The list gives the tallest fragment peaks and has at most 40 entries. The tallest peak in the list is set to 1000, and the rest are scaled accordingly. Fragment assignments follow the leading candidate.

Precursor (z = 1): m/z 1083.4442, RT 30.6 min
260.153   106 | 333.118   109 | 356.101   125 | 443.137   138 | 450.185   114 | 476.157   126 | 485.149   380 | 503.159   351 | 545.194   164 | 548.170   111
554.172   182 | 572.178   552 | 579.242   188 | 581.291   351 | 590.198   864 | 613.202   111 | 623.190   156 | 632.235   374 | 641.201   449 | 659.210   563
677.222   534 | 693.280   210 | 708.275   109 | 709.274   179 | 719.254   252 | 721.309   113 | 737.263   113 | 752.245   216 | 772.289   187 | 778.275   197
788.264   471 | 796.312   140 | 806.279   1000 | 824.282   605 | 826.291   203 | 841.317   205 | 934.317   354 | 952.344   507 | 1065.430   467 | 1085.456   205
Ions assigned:
260.153 → y2
485.149 → b4-H2O
503.159 → b4
572.178 → b5-H2O
581.291 → y5
590.198 → b5
659.210 → b6-H2O
677.222 → b6
806.279 → b7-H2O
824.282 → b7
934.317 → b8-H2O
952.344 → b8
1065.430 → prec-H2O
Assignment: EEDESSFQL (near certain, 99%)
Formula: C45H66N10O21; Bond coverage: 5 of 8; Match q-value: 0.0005; Protein: Eukaryotic translation initiation factor 3 subunit D (EIF3D, O15371); Position in protein: 74-82; Neutral mass: 1082.437 Da

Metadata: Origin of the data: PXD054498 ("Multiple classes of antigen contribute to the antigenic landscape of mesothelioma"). The sample material stems from Homo sapiens. Sample details: material: pleural effusion cells; clinical group: epithelioid malignant pleural mesothelioma; extract: HLA class I peptides (W6/32 immunoprecipitation). A protease was not used on the sample before the peptides were measured. The instrument was Bruker Daltonics timsTOF series.